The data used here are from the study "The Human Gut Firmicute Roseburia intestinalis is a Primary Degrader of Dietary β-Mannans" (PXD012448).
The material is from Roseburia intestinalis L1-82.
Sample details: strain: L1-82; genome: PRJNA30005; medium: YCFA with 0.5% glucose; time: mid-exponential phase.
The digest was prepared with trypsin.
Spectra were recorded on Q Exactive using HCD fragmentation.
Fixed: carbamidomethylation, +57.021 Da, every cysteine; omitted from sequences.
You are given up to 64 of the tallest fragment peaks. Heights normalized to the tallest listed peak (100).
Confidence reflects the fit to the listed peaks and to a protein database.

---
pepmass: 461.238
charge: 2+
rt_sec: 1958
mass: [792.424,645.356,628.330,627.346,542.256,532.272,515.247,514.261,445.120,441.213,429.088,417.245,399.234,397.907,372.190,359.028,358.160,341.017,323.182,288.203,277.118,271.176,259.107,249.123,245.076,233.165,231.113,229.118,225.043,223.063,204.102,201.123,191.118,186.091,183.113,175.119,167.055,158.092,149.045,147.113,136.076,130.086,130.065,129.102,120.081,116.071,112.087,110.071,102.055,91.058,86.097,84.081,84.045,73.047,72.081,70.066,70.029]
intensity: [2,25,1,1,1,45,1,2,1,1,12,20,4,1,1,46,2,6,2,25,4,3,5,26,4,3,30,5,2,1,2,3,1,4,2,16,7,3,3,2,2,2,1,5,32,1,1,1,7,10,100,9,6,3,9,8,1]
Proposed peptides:
#1 EFLDELR [99%]
PTMs: none | Intensity explained: 66% | Bonds covered: 6 of 6 | From protein: phosphoserine phosphatase (thrH, C7GD59) | Protein positions: 75-81 | Neutral mass: 920.461 Da | Order taken from the database: none
Fragment assignments:
y1 175.119
y2 288.203
y3 417.245
y4 532.272
y5 645.356
y5(2+) 323.182
y6 792.424
b2 277.118
y1-NH3 158.092
y2-NH3 271.176
y3-H2O 399.234
y4-H2O 514.261
y4-NH3 515.247
y5-H2O 627.346
y5-NH3 628.330
b2-H2O 259.107
b3-H2O 372.190
a1 102.055
a2 249.123
int LD-CO 201.123
int LD 229.118
int DE 245.076
int LDE 358.160
immonium E-H2O 84.045
immonium L/I 86.097
immonium R-NH3 112.087
immonium F 120.081